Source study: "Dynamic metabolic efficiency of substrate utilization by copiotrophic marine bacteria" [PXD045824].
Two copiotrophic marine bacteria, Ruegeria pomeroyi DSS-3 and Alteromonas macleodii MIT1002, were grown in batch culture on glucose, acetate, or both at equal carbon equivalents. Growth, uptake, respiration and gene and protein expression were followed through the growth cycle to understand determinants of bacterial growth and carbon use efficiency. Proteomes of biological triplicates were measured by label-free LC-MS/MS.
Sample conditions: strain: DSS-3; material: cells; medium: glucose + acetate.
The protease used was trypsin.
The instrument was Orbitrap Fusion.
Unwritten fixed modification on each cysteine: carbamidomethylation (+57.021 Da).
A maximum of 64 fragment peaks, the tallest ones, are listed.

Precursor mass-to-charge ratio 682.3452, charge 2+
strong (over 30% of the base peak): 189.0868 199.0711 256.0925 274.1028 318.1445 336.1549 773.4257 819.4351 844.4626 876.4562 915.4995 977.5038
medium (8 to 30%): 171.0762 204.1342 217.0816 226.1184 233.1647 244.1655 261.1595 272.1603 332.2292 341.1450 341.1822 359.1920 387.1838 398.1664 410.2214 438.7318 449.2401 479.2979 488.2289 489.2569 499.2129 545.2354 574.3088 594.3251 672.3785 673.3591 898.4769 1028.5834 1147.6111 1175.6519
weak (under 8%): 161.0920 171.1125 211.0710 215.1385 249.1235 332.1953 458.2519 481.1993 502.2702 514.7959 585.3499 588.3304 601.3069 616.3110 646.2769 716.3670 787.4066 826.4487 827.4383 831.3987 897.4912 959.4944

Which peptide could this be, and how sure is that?
#1 DTGITGPQDFKGK, probability 0.99

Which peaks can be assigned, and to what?
internal GI 171.1125
a(2) 189.0868
b(2)-H2O 199.0711
y(2) 204.1342
internal IT 215.1385
b(2) 217.0816
internal PQ 226.1184
b(3)-H2O 256.0925
internal TGI 272.1603
b(3) 274.1028
y(3) 332.2292
internal PQD 341.1450
a(4) 359.1920
b(4) 387.1838
internal GPQD 398.1664
y(7) 2+ 410.2214
y(8) 2+ 438.7318
y(4) 479.2979
y(9) 2+ 489.2569
y(11) 2+ 574.3088
y(5) 594.3251
internal PQDFK 616.3110
y(7) 819.4351
y(8) 876.4562
y(9)-H2O 959.4944
y(9) 977.5038
y(11) 1147.6111

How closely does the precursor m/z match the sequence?
-1.5 ppm, based on a calculated m/z of 682.3462.

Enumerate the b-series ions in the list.
b2, b3 and b4.

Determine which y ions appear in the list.
y2, y3, y4, y5, y7, y8, y9 and y11.